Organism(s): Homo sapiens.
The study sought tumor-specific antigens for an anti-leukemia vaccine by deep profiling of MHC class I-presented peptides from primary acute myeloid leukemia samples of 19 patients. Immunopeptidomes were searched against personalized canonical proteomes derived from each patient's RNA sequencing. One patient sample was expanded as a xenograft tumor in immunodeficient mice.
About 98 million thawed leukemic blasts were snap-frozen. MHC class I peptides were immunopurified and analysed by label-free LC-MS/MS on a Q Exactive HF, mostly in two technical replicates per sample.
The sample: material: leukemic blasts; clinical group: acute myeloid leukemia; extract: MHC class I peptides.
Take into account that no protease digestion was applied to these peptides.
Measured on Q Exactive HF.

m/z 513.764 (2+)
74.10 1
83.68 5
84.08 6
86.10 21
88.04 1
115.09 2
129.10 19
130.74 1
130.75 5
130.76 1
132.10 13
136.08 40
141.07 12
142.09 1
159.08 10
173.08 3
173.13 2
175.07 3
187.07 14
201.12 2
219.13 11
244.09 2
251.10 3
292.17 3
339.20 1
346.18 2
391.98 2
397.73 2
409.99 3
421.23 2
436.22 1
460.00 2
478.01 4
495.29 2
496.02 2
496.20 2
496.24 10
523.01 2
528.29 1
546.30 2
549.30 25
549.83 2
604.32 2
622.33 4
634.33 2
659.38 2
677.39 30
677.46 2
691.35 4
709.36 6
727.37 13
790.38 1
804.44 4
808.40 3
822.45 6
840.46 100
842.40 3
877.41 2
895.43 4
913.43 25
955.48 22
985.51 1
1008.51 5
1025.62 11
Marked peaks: y1 = 132.10 | y2 = 219.13 | y5 = 549.30 | y6 = 677.39 | y6++ = 339.20 | y7 = 840.46 | y8 = 955.48 | b2 = 187.07 | b5 = 634.33 | b7 = 808.40 | b8 = 895.43 | y2-H2O = 201.12 | y6-H2O = 659.38 | y7-H2O = 822.45 | b7-H2O = 790.38 | b8-H2O = 877.41 | a2 = 159.08 | SS internal = 175.07 | YK internal = 292.17 | K-NH3 immonium = 84.08 | L/I immonium = 86.10 | D immonium = 88.04 | Y immonium = 136.08
Peptide call: ADYKRSSSL, 99%
Mods: none
Calculated mass: 1025.5142 Da
Share of listed intensity explained: 65%
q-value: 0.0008
Neutral mass: 1025.513 Da
Order taken from the database: none